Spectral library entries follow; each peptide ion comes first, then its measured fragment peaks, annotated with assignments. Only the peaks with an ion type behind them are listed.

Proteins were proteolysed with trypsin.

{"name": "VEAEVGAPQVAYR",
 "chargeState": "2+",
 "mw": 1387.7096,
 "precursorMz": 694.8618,
 "ms2": [[102.055, 1, "imm. E"], [136.076, 1, "imm. Y"], [173.092, 4, "EA-CO internal"], [175.118, 7, "y1"], [183.076, 3, "EA-H2O internal"], [201.086, 17, "EA internal"], [201.123, 24, "a2"], [226.118, 3, "PQ internal"], [228.134, 1, "QV internal"], [229.118, 40, "b2"], [282.144, 3, "b3-H2O"], [300.154, 26, "b3"], [312.119, 4, "EAE-H2O internal"], [325.186, 1, "PQV internal"], [330.129, 9, "EAE internal"], [338.181, 3, "y2"], [357.176, 4, "AEVG internal"], [367.202, 6, "y6²⁺"], [396.222, 2, "APQV internal"], [401.203, 6, "a4"], [409.219, 6, "y3"], [411.187, 6, "b4-H2O"], [429.197, 16, "b4"], [508.287, 3, "y4"], [559.287, 1, "PQVAY internal"], [716.374, 1, "y6-NH3"], [733.397, 61, "y6"], [804.433, 14, "y7"], [861.455, 100, "y8"], [960.524, 37, "y9"], [1089.566, 15, "y10"], [1160.602, 26, "y11"]]}
ID confidence: 99%